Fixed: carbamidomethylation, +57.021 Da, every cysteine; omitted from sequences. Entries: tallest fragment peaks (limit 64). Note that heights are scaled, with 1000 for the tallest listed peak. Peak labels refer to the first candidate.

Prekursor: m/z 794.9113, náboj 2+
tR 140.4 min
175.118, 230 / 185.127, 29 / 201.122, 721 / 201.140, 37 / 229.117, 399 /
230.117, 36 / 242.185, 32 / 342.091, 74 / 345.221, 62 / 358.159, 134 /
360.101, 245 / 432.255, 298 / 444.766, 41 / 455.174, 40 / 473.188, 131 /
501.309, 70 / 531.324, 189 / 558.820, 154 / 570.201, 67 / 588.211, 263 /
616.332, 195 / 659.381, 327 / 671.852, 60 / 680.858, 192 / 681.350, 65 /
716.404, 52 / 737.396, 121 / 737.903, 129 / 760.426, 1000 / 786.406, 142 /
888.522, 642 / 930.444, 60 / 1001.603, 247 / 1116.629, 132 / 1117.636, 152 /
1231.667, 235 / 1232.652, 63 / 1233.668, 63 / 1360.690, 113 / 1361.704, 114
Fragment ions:
ion	m/z
y7	760.426
a2	201.122
y8	888.522
b2	229.117
y6	659.381
y4	432.255
b5	588.211
y9	1001.603
int(EDD)	360.101
y11	1231.667
y1	175.118
y11^2	616.332
y12^2	680.858
y5	531.324
y10^2	558.820
y10 M+1	1117.636
parent-NH3^2	786.406
b3	358.159
y10	1116.629
b4	473.188
y13^2 M+1	737.903
y13^2	737.396
y12 M+1	1361.704
y12	1360.690
int(EDD-H2O)	342.091
y9^2	501.309
b5-H2O	570.201
y3	345.221
y12-H2O^2	671.852
b8	930.444
y8^2	444.766
b4-H2O	455.174
int(LK)	242.185
Likeliest peptide: DLEDDLKTQVSAVR [moderate, 75%] / DIEDDLKTQVSAVR [very low, 20%]

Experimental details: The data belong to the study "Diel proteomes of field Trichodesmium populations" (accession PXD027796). Field populations of the nitrogen-fixing cyanobacterium Trichodesmium were sampled over a diel cycle in the subtropical Atlantic to follow day-night oscillations of the proteome. Colonies were collected in biological triplicate at several time points, and the study asks how photosynthesis and nitrogen fixation can occur together during the day. Conditions of this sample: organism: Trichodesmium; material: colonies of mixed morphology; setting: open ocean surface, subtropical Atlantic; extract: SDS protein extract, tryptic digest. The proteins were cleaved with trypsin. The instrument used was Q Exactive HF.